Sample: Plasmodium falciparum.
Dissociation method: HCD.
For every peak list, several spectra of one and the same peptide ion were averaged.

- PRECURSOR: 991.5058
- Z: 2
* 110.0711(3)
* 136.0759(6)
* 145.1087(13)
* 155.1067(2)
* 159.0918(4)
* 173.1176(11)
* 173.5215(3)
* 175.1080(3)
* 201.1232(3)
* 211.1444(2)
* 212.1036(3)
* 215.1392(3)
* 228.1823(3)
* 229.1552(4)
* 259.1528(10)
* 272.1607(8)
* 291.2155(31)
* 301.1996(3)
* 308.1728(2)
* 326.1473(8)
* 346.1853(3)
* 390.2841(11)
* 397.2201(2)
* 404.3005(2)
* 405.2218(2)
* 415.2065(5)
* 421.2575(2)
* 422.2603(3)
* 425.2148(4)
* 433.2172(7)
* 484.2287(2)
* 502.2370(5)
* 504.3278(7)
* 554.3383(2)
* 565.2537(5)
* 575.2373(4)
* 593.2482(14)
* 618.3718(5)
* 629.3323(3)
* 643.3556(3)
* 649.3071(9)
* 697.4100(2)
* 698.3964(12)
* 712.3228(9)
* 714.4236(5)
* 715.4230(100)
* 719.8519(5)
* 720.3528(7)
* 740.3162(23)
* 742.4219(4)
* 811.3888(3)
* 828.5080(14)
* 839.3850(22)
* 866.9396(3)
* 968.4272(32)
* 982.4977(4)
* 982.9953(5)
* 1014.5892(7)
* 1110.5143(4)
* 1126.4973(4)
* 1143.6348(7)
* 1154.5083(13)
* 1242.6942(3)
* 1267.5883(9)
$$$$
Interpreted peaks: y1+ (291.2155), y2+ (390.2841), y3+ (504.3278), y4+ (618.3718), y5+ (715.4230), y6+ (828.5080), y7+ (1014.5892), y8+ (1143.6348), y9+ (1242.6942), b1+ (259.1528), b2+ (346.1853), b3+ (433.2172), b4+ (593.2482), b5+ (740.3162), b6+ (839.3850), b7+ (968.4272), b8+ (1154.5083), b9+ (1267.5883), y5-NH3+ (698.3964), b3-H2O+ (415.2065), b4-H2O+ (575.2373), a3+ (405.2218), a4+ (565.2537), a5+ (712.3228), a6+ (811.3888), p-H2O++ (982.4977), p-NH3++ (982.9953), internal IP (211.1444), internal PN (212.1036), internal PNN (326.1473), internal WIP (397.2201), internal PNNV (425.2148), immonium W (159.0918), cleaved tag (145.1087)
Possible peptides: {"[+144.1021]-NSSC[+57.0215]FVEWIPNNVK[+144.1021]": 0.99}
PTMs: an iTRAQ 4-plex tag on the N-terminus, carbamidomethylation on C4 and an iTRAQ 4-plex tag on K14
Intensity explained: 77%
Order taken from the database: none